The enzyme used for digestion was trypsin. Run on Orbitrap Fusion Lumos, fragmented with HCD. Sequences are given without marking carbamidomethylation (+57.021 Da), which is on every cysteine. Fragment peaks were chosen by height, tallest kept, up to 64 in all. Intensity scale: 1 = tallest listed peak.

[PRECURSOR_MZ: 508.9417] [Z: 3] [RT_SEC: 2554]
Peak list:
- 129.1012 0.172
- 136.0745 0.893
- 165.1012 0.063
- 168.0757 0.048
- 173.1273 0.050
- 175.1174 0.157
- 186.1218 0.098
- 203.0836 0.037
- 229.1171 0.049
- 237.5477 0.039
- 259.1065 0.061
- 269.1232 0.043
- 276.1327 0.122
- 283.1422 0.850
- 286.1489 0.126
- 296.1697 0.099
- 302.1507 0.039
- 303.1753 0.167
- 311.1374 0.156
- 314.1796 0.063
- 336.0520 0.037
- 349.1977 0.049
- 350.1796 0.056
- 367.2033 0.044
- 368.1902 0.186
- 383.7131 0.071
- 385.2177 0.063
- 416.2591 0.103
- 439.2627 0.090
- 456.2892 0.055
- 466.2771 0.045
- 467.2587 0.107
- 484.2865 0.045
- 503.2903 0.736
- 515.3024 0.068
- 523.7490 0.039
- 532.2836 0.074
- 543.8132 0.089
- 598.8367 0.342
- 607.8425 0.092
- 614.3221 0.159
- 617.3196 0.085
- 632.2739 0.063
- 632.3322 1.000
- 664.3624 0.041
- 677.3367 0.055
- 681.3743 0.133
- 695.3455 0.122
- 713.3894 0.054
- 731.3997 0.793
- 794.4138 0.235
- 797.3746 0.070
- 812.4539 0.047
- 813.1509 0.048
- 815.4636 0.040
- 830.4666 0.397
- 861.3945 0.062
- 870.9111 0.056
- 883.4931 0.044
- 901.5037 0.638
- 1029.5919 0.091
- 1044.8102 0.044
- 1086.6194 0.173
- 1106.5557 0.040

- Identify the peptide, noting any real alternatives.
  YFQGKAVVESIQR
Estimated probability: 99%

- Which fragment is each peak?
  136.07 (imm Y), 175.12 (y1), 186.12 (internal GK), 229.12 (internal VE), 276.13 (internal FQ), 283.14 (a2), 286.15 (y2-17), 303.18 (y2), 311.14 (b2), 314.18 (internal QGK), 385.22 (internal QGKA), 416.26 (y3), 503.29 (y4), 515.30 (y9^2+), 543.81 (y10^2+), 598.84 (y11-18^2+), 607.84 (y11^2+), 614.32 (y5-18), 632.33 (y5), 677.34 (b6-18), 681.37 (y12^2+), 695.35 (b6), 713.39 (y6-18), 731.40 (y6), 794.41 (b7), 812.45 (y7-18), 830.47 (y7), 883.49 (y8-18), 901.50 (y8), 1029.59 (y9), 1086.62 (y10)

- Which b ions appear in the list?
  b2, b6 and b7.

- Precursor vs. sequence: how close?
  Computed m/z 508.9438, giving -4.2 ppm error.

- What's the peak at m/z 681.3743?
  m/z 681.3743 corresponds to y12^2+, i.e. the last 12 residues (FQGKAVVESIQR), charge 2+.